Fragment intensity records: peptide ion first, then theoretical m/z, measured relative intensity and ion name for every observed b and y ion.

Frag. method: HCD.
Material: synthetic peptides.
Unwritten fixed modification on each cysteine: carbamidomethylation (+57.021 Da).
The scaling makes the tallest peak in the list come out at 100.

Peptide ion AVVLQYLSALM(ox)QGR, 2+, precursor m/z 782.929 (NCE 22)
'171.113' '13' b2
'175.119' '4' y1
'232.140' '11' y2
'270.181' '47' b3
'360.199' '17' y3
'383.265' '26' b4
'507.234' '36' y4
'511.324' '24' b5
'591.800' '9' y10²⁺
'620.318' '34' y5
'648.342' '31' y11²⁺
'674.387' '37' b6
'691.356' '41' y6
'697.877' '18' y12²⁺
'778.388' '100' y7
'787.471' '36' b7
'874.503' '15' b8
'891.472' '60' y8
'945.540' '10' b9
'1054.535' '75' y9
'1058.625' '13' b10
'1182.594' '50' y10
'1205.660' '8' b11
'1295.678' '18' y11
'1333.718' '4' b12
'1390.740' '2' b13
'1394.746' '4' y12

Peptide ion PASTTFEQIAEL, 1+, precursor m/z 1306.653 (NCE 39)
'132.102' '1' y1
'169.097' '100' b2
'256.129' '89' b3
'357.177' '27' b4
'458.225' '22' b5
'605.293' '11' b6
'734.336' '16' b7
'862.394' '10' b8

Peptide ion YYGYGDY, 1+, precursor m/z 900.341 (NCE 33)
'182.081' '44' y1
'297.108' '30' y2
'327.134' '67' b2
'354.130' '17' y3
'384.155' '100' b3
'517.193' '10' y4
'547.219' '1' b4
'574.214' '5' y5
'719.267' '6' b6
'737.278' '4' y6

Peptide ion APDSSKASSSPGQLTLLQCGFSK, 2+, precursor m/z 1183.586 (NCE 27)
'371.156' '8' b4
'381.213' '7' y3
'438.235' '24' y4
'458.188' '11' b5
'586.283' '49' b6
'598.265' '49' y5
'657.320' '50' b7
'726.324' '54' y6
'744.352' '31' b8
'831.384' '27' b9
'839.408' '50' y7
'918.416' '84' b10
'952.492' '24' y8
'954.996' '15' y18²⁺
'998.512' '13' y19²⁺
'1042.028' '43' y20²⁺
'1053.540' '39' y9
'1099.542' '37' y21²⁺
'1110.534' '8' b22²⁺
'1148.068' '10' y22²⁺
'1166.624' '48' y10
'1200.549' '11' b13
'1313.633' '23' b14
'1414.681' '12' b15
'1448.757' '100' y13
'1527.765' '20' b16
'1535.789' '35' y14
'1622.821' '22' y15
'1640.849' '24' b17
'1709.853' '27' y16
'1768.908' '12' b18
'1780.890' '23' y17

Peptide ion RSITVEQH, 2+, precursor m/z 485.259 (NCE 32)
'156.077' '100' y1
'284.135' '7' y2
'343.695' '2' b6²⁺
'357.224' '4' b3
'413.178' '3' y3
'458.272' '7' b4
'557.341' '22' b5
'613.294' '2' y5
'686.383' '68' b6
'814.442' '63' b7

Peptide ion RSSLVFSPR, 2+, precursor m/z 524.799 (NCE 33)
'175.119' '100' y1
'244.140' '6' b2
'272.172' '29' y2
'303.174' '5' y5²⁺
'331.172' '5' b3
'359.204' '11' y3
'389.216' '4' b7²⁺
'444.257' '11' b4
'506.272' '24' y4
'543.325' '41' b5
'605.341' '20' y5
'690.393' '43' b6
'718.425' '16' y6
'777.425' '83' b7
'805.457' '26' y7
'874.478' '16' b8
'892.489' '84' y8

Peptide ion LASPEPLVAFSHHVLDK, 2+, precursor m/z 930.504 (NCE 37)
'147.113' '27' y1
'185.128' '72' b2
'262.140' '41' y2
'272.160' '24' b3
'369.213' '5' b4
'375.224' '46' y3
'474.292' '26' y4
'498.256' '11' b5
'527.277' '9' y9²⁺
'576.812' '8' y10²⁺
'611.351' '76' y5
'633.354' '10' y11²⁺
'681.880' '40' y12²⁺
'748.410' '36' y6
'835.442' '40' y7
'857.452' '5' b16²⁺
'982.510' '50' y8
'1053.548' '100' y9
'1152.616' '44' y10
'1265.700' '18' y11
'1362.753' '71' y12
'1386.716' '5' b13
'1491.795' '9' y13
'1588.848' '6' y14

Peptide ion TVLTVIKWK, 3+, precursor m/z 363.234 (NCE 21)
'147.113' '2' y1
'201.123' '15' b2
'314.207' '2' b3
'333.192' '4' y2
'337.223' '6' y5²⁺
'387.747' '13' y6²⁺
'444.289' '100' y7²⁺
'461.287' '6' y3
'493.823' '18' y8²⁺
'574.371' '15' y4
'673.440' '25' y5
'774.487' '19' y6

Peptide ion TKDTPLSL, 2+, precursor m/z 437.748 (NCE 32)
'132.102' '80' y1
'219.134' '100' y2
'230.150' '10' b2
'272.142' '7' b5²⁺
'345.177' '12' b3
'372.200' '3' b7²⁺
'429.271' '6' y4
'446.225' '30' b4
'543.277' '13' b5
'656.361' '15' b6
'743.393' '8' b7
'773.440' '2' y7

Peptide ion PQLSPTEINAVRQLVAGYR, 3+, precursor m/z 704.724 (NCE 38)
'175.119' '20' y1
'226.119' '100' b2
'338.182' '2' y2
'339.203' '16' b3
'395.204' '5' y3
'426.235' '6' b4
'466.241' '9' y4
'481.780' '1' y8²⁺
'531.314' '2' y9²⁺
'565.309' '6' y5
'566.833' '3' y10²⁺
'623.854' '6' y11²⁺
'678.393' '5' y6
'680.396' '24' y12²⁺
'744.918' '9' y13²⁺
'795.442' '11' y14²⁺
'806.452' '9' y7
'843.968' '90' y15²⁺
'866.462' '2' b8
'887.484' '76' y16²⁺
'887.994' '77' b17²⁺
'944.026' '81' y17²⁺
'1008.055' '16' y18²⁺

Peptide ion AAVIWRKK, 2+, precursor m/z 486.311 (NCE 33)
'143.081' '23' b2
'147.113' '35' y1
'242.150' '36' b3
'275.208' '6' y2
'309.198' '3' y4²⁺
'355.234' '2' b4
'365.740' '24' y5²⁺
'415.274' '29' y6²⁺
'431.309' '11' y3
'450.793' '19' y7²⁺
'617.388' '95' y4
'697.414' '2' b6
'730.472' '100' y5
'825.509' '7' b7
'829.541' '40' y6
'900.578' '6' y7

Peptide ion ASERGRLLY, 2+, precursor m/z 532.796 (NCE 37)
'159.076' '27' b2
'182.081' '79' y1
'295.165' '24' y2
'329.175' '100' b6²⁺
'385.717' '31' b7²⁺
'389.240' '51' y6²⁺
'442.259' '52' b8²⁺
'444.220' '15' b4
'453.761' '12' y7²⁺
'497.277' '11' y8²⁺
'501.242' '2' b5
'564.350' '6' y4
'621.372' '61' y5
'657.343' '2' b6
'770.427' '4' b7

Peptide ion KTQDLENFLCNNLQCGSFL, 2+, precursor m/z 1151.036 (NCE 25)
'230.150' '6' b2
'279.170' '21' y2
'358.208' '6' b3
'473.235' '14' b4
'583.254' '100' y5
'586.320' '29' b5
'711.313' '64' y6
'715.362' '45' b6
'739.341' '11' b12²⁺
'795.883' '18' b13²⁺
'824.397' '18' y7
'829.405' '30' b7
'859.912' '21' b14²⁺
'938.440' '10' y8
'939.927' '44' b15²⁺
'968.438' '24' b16²⁺
'976.473' '55' b8
'1011.954' '50' b17²⁺
'1052.483' '17' y9
'1089.557' '81' b9
'1212.514' '25' y10
'1249.588' '27' b10
'1325.598' '17' y11